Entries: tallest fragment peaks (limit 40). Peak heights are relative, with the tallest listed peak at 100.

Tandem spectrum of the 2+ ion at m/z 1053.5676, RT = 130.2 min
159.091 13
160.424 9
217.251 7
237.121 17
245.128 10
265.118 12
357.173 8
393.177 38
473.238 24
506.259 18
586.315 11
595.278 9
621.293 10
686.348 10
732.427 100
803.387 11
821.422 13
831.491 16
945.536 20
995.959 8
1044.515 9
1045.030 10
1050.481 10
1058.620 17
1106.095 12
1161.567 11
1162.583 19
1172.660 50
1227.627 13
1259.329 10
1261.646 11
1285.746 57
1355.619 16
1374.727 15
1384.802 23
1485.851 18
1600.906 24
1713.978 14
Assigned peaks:
ion	m/z
y6	732.43
y7	831.49
y8	945.54
y9	1058.62
y10	1172.66
y11	1285.75
y12	1384.80
y13	1485.85
y14	1600.91
y15	1713.98
b2	265.12
b3	393.18
b4	506.26
b5	621.29
b12	1374.73
b7-18	803.39
a2	237.12
internal-PF	245.13
internal-QID	357.17
internal-VPFE	473.24
Peptide: TYQIDTVINLNVPFEVIK (99%)
Modifications: none; Intensity explained: 71%; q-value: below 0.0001; Protein match: GTP:AMP phosphotransferase AK3, mitochondrial (Ak3, G3HS21); Protein positions: 105-122; Precursor neutral mass: 2105.121 Da

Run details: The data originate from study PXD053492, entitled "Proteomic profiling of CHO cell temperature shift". Material from Cricetulus griseus was analysed. Digestion was done with trypsin. For these measurements the instrument was Orbitrap Eclipse and fragmentation was done by HCD.